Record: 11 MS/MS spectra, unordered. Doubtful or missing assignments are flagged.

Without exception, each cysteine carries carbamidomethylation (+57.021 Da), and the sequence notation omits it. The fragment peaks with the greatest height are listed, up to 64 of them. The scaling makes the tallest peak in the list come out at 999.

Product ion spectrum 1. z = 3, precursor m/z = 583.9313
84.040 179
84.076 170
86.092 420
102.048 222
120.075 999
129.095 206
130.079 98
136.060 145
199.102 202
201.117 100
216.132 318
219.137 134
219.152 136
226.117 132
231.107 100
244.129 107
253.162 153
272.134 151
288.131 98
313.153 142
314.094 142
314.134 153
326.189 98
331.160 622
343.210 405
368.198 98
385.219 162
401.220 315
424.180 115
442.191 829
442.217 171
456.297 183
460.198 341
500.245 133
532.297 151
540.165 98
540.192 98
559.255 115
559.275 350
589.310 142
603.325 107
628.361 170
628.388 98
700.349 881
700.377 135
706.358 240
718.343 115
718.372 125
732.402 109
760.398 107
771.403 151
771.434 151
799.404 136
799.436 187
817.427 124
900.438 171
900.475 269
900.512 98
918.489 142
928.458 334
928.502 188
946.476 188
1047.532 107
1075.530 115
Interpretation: EGFIRDVEFVEDS(ph)K
Reliability: confident
Close rivals: none
Calculated mass: 1748.7658 Da | Backbone bonds with an ion: 4 of 13 | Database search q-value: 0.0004 | Source protein: Small ribosomal subunit protein uS8 (rpsH, P12879) | Organism: Bacillus subtilis | Stretches of unproven order: E1-R5, F9-K14
Fragment assignments:
603.325: b5
718.343: b6
817.427: b7
946.476: b8
216.132: y2-H3PO4
331.160: y3-H3PO4
460.198: y4-H3PO4
540.165: y4-H2O
559.275: y5-H3PO4
700.349: b6-H2O
799.404: b7-H2O
928.458: b8-H2O
1075.530: b9-H2O
385.219: internal-IRD
500.245: internal-RDVE

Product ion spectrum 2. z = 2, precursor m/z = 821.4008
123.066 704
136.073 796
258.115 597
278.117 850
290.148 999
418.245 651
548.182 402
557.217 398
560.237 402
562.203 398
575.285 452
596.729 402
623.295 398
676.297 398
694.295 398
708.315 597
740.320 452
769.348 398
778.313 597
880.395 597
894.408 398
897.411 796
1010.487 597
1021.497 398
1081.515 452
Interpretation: YNPSVAINSYDDRK
Reliability: fairly confident
Close rivals: none
Calculated mass: 1640.7794 Da | Backbone bonds with an ion: 5 of 13 | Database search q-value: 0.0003 | Source protein: Alpha-galactosidase (melA, O34645) | Organism: Bacillus subtilis | Stretches of unproven order: Y1-N2, P3-V5, N8-D11, D12-K14
Fragment assignments:
418.245: y3
897.411: y7
1010.487: y8
1081.515: y9
278.117: b2
880.395: y7-NH3
136.073: immonium Y

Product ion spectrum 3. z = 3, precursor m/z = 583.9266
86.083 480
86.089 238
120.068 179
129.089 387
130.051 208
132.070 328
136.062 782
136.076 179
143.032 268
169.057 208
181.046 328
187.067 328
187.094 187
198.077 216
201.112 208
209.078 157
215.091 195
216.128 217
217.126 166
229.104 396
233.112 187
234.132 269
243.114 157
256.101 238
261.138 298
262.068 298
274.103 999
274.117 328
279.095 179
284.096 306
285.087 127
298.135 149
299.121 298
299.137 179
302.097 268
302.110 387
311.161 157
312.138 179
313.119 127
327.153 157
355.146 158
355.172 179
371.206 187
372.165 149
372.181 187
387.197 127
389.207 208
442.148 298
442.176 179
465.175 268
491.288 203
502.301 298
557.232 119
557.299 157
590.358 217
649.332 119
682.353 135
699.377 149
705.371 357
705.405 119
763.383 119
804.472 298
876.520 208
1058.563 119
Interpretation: DWYYDMLNM(ox)LQNK
Reliability: fairly confident
Close rivals: none
Calculated mass: 1748.7538 Da | Backbone bonds with an ion: 6 of 12 | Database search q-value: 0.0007 | Source protein: Antilisterial bacteriocin subtilosin biosynthesis protein AlbA (albA, P71011) | Organism: Bacillus subtilis | Stretches of unproven order: D1-W2, Y4-L7, Q11-K13
Fragment assignments:
389.207: y3
502.301: y4
649.332: y5
763.383: y6
302.110: b2
465.175: b3
372.181: y3-NH3
699.377: y6-CH4SO
274.117: a2
136.076: immonium Y

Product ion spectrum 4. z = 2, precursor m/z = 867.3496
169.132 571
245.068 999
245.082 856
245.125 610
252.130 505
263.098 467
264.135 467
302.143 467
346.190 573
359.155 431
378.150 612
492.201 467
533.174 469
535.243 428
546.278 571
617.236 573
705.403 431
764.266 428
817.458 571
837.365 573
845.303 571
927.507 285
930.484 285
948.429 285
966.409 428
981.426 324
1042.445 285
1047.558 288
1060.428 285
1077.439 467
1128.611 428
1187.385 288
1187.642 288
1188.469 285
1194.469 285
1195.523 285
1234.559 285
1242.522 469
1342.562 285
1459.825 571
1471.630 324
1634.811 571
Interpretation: LMTAEQYEEM(ox)TQED
Reliability: fairly confident
Close rivals: none
Calculated mass: 1732.6808 Da | Backbone bonds with an ion: 4 of 13 | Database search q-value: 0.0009 | Source protein: Glycine cleavage system H protein (gcvH, O32174) | Organism: Bacillus subtilis | Stretches of unproven order: L1-T3, A4-E5, Q6-M10, T11-Q12, E13-D14
Fragment assignments:
492.201: y4
1188.469: y9
346.190: b3
1242.522: b10
1471.630: b12
245.082: y2-H2O
948.429: b8-H2O

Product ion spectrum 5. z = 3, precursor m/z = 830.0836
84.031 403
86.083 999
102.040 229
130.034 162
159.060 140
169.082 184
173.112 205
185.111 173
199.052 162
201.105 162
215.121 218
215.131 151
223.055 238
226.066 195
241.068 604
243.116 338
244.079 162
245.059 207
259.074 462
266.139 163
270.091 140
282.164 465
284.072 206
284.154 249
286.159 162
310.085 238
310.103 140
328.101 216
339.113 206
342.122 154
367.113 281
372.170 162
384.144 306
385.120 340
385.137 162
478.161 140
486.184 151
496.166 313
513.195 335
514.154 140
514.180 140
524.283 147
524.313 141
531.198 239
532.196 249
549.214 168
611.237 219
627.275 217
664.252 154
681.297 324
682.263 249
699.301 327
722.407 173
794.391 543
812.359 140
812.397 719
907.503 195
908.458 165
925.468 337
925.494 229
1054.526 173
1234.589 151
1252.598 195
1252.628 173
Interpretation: QGTDEPALLEESIAALTSLTGNEE
Reliability: tentative
Close rivals: none
Fragment assignments:
549.214: y5
531.198: b5
699.301: b7
812.397: b8
925.468: b9
1054.526: b10
532.196: y5-NH3
384.144: b4-H2O
385.137: b4-NH3
513.195: b5-H2O
514.180: b5-NH3
611.237: b6-NH3
681.297: b7-H2O
682.263: b7-NH3
908.458: b9-NH3
1252.598: b12-H2O
524.313: internal-PALLE

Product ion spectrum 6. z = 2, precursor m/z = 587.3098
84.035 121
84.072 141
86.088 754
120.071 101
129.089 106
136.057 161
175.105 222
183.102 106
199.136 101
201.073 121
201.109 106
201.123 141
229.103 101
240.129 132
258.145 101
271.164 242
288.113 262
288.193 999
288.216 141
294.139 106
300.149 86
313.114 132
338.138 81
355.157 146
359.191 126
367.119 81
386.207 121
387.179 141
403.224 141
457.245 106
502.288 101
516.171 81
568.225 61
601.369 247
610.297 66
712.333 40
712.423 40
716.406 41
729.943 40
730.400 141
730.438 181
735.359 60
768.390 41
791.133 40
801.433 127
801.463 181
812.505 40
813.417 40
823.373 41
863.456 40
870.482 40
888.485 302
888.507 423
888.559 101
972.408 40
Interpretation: DGISAEVVDLR
Reliability: confident
Close rivals: none
Calculated mass: 1172.6037 Da | Backbone bonds with an ion: 5 of 10 | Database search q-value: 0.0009 | Source protein: Pyruvate dehydrogenase E1 component subunit beta (pdhB, P21882) | Organism: Bacillus subtilis | Stretches of unproven order: D1-S4, D9-R11
Fragment assignments:
403.224: y3
502.288: y4
601.369: y5
730.400: y6
801.433: y7
355.157: b4-H2O
258.145: a3

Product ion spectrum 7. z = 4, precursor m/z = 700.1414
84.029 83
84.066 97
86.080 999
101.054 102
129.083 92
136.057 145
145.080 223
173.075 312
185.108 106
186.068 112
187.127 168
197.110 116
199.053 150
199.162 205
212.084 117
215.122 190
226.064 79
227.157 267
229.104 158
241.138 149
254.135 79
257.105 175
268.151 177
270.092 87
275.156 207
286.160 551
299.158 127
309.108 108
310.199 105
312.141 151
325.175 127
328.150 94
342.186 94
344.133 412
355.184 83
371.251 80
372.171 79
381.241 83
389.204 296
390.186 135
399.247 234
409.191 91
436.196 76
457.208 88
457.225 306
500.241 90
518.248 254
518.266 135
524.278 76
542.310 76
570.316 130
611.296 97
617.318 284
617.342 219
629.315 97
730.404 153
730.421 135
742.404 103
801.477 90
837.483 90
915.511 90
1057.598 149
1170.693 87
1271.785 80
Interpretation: TAILIDDIIDTAGTITLAANALVENGAK
Reliability: tentative
Close rivals: none
Fragment assignments:
518.248: y5
617.318: y6
730.404: y7
742.404: b7
500.241: y5-H2O
837.483: b8-H2O

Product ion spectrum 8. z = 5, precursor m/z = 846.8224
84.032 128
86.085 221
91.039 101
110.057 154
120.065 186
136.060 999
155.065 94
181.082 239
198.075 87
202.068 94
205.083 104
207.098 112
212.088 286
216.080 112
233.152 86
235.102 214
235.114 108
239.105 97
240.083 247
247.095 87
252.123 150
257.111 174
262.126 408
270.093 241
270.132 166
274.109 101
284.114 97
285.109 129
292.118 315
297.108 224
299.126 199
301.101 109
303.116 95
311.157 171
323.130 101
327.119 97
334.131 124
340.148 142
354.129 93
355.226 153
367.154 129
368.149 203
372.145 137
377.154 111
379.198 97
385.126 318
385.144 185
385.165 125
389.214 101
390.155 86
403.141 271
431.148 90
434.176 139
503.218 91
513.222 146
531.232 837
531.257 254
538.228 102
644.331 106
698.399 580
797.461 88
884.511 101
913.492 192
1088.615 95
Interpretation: STNSMINTGSAASIVYQQGAYYANGEFIQIHPTAIPGDDK
Reliability: tentative
Close rivals: none
Fragment assignments:
531.232: y5
644.331: y6
390.155: b4
513.222: y5-H2O
372.145: b4-H2O

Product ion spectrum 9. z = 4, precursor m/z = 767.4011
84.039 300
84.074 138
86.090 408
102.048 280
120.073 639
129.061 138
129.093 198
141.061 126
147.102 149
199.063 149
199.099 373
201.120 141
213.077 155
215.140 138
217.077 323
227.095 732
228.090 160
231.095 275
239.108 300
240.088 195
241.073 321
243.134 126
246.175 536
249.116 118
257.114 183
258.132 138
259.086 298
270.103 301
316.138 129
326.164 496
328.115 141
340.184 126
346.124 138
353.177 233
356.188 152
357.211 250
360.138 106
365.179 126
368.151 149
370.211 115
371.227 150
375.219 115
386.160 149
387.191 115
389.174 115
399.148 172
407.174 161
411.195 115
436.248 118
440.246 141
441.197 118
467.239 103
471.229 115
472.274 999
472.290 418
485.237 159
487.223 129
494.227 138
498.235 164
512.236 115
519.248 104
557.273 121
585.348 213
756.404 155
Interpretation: LGVTSGSATAFSEELGTEEFVQQLLPEVK
Reliability: tentative
Close rivals: none
Fragment assignments:
375.219: y3
472.274: y4
371.227: b4
357.211: y3-H2O
440.246: b5-H2O
756.404: b9-H2O

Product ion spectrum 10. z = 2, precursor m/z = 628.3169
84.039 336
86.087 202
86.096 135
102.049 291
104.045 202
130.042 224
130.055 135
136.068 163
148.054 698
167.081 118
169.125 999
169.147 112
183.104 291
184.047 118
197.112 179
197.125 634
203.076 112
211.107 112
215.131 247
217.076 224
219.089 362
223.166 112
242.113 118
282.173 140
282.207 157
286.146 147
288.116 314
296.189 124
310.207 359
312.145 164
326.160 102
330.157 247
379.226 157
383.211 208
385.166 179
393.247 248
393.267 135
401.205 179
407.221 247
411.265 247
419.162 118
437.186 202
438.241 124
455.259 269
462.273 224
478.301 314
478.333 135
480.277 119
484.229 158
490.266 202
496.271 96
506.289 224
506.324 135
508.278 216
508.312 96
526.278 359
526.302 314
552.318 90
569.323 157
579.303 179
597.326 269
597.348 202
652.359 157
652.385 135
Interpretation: (pyro)-QVVPVLTDAMAE
Reliability: fairly confident
Close rivals: none
Calculated mass: 1254.6166 Da | Backbone bonds with an ion: 3 of 11 | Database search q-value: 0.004 | Source protein: Manganese-dependent inorganic pyrophosphatase (ppaC, P37487) | Organism: Bacillus subtilis | Stretches of unproven order: Q1-V2, V3-P4, L6-E12
Fragment assignments:
211.107: b2
407.221: b4
506.289: b5
478.301: a5
86.096: immonium L/I

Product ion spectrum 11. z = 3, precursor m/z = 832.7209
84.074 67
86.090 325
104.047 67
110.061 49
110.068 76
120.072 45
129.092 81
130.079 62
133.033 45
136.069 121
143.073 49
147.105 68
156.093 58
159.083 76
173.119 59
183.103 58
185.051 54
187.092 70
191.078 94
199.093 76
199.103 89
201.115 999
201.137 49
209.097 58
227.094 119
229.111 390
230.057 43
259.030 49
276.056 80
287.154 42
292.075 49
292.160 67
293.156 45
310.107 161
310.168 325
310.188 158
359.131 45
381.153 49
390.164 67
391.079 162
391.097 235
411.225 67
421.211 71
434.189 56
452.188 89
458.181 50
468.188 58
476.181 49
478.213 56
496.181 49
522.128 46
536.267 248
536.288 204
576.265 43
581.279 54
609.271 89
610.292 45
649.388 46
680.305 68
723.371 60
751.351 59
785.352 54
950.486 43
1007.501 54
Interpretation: DIISMCDDLFAAHGDWLPEYK
Reliability: tentative
Close rivals: none
Fragment assignments:
536.267: y4
1007.501: y8
421.211: y3-H2O
411.225: b4-H2O

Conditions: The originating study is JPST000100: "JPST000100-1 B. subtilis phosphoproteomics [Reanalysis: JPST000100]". Biological source: Bacillus subtilis. The digestion used trypsin. The mass spectrometer used for acquisition was TripleTOF 5600.